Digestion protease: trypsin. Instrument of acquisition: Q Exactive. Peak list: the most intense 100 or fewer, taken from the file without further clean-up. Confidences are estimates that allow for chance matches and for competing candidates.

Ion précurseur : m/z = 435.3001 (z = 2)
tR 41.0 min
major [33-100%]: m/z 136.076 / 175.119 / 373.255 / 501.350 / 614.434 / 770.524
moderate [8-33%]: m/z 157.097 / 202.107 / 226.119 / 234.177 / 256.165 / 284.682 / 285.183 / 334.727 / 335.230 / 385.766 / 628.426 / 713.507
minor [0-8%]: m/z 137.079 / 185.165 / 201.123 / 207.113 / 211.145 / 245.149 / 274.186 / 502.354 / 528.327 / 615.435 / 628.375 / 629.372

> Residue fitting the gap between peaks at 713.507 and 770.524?
Here the gap is 57.017, a match for glycine (G) with its residue mass of 57.021.

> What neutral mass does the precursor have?
M = (m/z − 1.00728) × 2 = 868.586 Da.

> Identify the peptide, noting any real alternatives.
VGVIKVVR
Probability correct: 99%

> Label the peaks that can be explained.
  175.119 y1
  274.186 y2
  373.255 y3
  501.350 y4
  614.434 y5
  713.507 y6
  770.524 y7
  385.766 y7 2+
  157.097 b2
  256.165 b3
  502.354 y4 iso1
  615.435 y5 iso1

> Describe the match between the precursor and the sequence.
Taking 435.3002 as the calculated m/z, the error equals -0.2 ppm.

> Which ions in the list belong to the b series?
b2 and b3.